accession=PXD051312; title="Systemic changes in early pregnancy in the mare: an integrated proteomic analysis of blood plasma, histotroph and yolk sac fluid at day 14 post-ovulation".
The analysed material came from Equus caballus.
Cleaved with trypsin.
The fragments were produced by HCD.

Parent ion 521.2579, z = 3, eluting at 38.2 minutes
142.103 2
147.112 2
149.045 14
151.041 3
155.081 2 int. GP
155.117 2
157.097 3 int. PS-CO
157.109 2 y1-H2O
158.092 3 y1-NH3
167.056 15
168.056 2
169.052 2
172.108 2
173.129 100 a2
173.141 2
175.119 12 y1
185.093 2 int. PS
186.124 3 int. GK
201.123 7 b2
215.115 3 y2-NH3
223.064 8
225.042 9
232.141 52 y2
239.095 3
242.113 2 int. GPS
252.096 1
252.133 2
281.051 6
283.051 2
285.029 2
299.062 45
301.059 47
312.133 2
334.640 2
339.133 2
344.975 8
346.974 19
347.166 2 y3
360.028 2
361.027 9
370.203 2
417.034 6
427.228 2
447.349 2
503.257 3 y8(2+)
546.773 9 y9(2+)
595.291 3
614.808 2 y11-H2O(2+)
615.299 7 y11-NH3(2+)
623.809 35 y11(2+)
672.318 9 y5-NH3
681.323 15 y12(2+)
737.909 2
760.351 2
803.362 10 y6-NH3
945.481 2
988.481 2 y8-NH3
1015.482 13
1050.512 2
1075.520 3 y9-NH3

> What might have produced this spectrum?
TVDGPSGKMWRDGR - 99%

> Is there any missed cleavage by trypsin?
Count: 2. Location: after K8 and R11.

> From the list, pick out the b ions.
b2.